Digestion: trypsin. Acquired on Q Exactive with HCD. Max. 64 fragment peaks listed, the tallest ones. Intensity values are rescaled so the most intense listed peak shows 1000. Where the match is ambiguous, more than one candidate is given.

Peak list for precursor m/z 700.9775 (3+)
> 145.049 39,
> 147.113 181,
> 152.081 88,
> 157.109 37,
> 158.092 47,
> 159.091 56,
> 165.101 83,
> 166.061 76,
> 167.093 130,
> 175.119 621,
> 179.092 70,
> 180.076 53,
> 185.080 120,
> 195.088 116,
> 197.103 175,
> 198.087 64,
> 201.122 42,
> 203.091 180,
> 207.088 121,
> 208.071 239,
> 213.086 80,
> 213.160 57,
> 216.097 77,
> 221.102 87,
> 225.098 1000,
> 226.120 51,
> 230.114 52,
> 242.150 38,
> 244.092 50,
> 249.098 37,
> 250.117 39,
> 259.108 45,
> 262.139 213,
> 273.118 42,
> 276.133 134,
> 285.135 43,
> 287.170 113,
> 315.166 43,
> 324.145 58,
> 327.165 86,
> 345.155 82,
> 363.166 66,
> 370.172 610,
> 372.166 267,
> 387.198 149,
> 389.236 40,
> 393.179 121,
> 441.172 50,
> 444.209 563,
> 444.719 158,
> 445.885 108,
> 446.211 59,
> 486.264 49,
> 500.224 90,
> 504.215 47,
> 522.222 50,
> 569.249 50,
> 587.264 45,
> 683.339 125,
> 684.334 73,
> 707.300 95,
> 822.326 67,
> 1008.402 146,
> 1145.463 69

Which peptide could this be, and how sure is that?
1. SHFQSLQQHWDANEMDK - 0.99

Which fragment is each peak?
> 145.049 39 ?,
> 147.113 181 y1,
> 152.081 88 ?,
> 157.109 37 ?,
> 158.092 47 ?,
> 159.091 56 imm(W),
> 165.101 83 ?,
> 166.061 76 ?,
> 167.093 130 ?,
> 175.119 621 ?,
> 179.092 70 ?,
> 180.076 53 ?,
> 185.080 120 ?,
> 195.088 116 ?,
> 197.103 175 a2,
> 198.087 64 ?,
> 201.122 42 ?,
> 203.091 180 ?,
> 207.088 121 b2-H2O,
> 208.071 239 ?,
> 213.086 80 ?,
> 213.160 57 ?,
> 216.097 77 ?,
> 221.102 87 ?,
> 225.098 1000 b2,
> 226.120 51 ?,
> 230.114 52 ?,
> 242.150 38 ?,
> 244.092 50 ?,
> 249.098 37 ?,
> 250.117 39 ?,
> 259.108 45 ?,
> 262.139 213 y2,
> 273.118 42 ?,
> 276.133 134 ?,
> 285.135 43 ?,
> 287.170 113 ?,
> 315.166 43 ?,
> 324.145 58 ?,
> 327.165 86 ?,
> 345.155 82 internal-FQS-H2O,
> 363.166 66 internal-FQS,
> 370.172 610 ?,
> 372.166 267 b3,
> 387.198 149 ?,
> 389.236 40 ?,
> 393.179 121 y3,
> 441.172 50 ?,
> 444.209 563 ?,
> 444.719 158 ?,
> 445.885 108 ?,
> 446.211 59 ?,
> 486.264 49 ?,
> 500.224 90 b4,
> 504.215 47 y4-H2O,
> 522.222 50 y4,
> 569.249 50 b5-H2O,
> 587.264 45 ?,
> 683.339 125 ?,
> 684.334 73 ?,
> 707.300 95 y6,
> 822.326 67 y7,
> 1008.402 146 y8,
> 1145.463 69 y9